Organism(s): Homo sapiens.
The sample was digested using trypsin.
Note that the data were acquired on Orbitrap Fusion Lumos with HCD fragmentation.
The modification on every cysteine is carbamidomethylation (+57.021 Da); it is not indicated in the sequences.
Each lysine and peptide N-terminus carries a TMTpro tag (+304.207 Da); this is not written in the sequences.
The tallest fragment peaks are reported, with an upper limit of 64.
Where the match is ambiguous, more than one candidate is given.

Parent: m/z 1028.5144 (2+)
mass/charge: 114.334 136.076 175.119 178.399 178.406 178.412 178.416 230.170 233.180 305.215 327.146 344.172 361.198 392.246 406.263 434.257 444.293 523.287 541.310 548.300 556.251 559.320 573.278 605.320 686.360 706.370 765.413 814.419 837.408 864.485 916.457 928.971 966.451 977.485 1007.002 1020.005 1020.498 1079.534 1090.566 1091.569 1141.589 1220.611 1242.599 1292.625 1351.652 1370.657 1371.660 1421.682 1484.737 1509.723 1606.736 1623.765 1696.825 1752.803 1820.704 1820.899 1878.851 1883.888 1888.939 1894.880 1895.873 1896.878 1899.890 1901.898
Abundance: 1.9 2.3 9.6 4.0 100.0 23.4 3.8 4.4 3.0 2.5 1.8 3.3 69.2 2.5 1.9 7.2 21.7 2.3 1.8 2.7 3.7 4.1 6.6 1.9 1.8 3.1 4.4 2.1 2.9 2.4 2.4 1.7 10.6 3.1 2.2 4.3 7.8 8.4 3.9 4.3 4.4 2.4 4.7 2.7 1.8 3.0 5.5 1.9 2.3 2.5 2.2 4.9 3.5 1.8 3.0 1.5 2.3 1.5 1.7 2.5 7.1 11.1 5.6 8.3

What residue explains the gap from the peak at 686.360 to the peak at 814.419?
The residue mass of glutamine (Q) is 128.059, which matches the gap of 128.059.

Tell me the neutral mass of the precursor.
In daltons, 2055.014, from (m/z − 1.00728) × 2.

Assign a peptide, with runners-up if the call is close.
ENGTMEIYQLPDWR
Confidence: 0.99

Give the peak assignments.
136.076 [imm(Y)]; 175.119 [y1+]; 305.215 [whole tag]; 344.172 [y2-NH3+]; 361.198 [y2+]; 406.263 [a1+]; 434.257 [b1+]; 548.300 [b2+]; 556.251 [y4-NH3+]; 573.278 [y4+]; 605.320 [b3+]; 686.360 [y5+]; 706.370 [b4+]; 814.419 [y6+]; 837.408 [b5+]; 966.451 [b6+]; 977.485 [y7+]; 1020.005 [parent-NH3++]; 1079.534 [b7+]; 1090.566 [y8+]; 1091.569 [y8+ 13C]; 1242.599 [b8+]; 1370.657 [b9+]

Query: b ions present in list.
b1, b2, b3, b4, b5, b6, b7, b8 and b9.

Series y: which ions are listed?
y1, y2, y4, y5, y6, y7 and y8.